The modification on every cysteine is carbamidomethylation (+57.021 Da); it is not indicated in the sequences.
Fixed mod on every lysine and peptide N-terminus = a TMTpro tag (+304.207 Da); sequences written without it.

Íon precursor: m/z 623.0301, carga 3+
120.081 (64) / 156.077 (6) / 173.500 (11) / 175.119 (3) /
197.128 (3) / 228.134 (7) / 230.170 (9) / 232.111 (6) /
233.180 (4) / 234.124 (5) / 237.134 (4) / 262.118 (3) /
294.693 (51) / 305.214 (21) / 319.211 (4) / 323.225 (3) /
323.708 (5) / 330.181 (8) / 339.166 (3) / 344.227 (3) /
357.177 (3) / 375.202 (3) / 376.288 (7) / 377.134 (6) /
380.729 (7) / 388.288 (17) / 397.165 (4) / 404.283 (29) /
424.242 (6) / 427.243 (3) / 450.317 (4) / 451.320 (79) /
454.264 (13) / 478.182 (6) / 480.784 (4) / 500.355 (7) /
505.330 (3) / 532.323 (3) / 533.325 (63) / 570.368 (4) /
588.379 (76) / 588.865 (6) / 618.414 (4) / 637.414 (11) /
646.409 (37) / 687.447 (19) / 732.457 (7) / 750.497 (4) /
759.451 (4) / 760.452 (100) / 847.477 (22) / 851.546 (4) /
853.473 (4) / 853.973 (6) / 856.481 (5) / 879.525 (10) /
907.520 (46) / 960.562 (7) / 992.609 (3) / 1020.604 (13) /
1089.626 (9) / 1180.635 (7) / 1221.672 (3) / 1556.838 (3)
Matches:
- GVEVAFLGTRTGLSR (probable)
PTMs: only the fixed ones
Elemental formula: C76[13C]7H140N22[15N]2O24
Calculated monoisotopic mass: 1866.0648 Da
Precursor mass error: +2.0 ppm
Explained intensity: 35%
Backbone bonds with an ion: 4 of 14
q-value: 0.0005
Residues the ladder does not order: G1-A5, G8-S14
Fragment ions: y1 (175.119) | y8 (847.477) | y8++ (424.242) | y9 (960.562) | y9++ (480.784) | b5 (760.452) | b6 (907.520) | b7 (1020.604) | y10-H2O (1089.626) | a5 (732.457) | a6 (879.525) | a7 (992.609) | Imm-F (120.081) | tag ion (305.214)

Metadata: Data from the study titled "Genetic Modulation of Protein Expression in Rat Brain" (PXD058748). Species sampled: Rattus norvegicus. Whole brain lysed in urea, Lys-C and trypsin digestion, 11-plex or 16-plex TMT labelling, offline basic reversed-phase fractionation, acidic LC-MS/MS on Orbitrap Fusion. Conditions of this sample: material: whole brain. The protein sample was treated with trypsin for digestion. Recorded with HCD fragmentation (instrument: Orbitrap Fusion).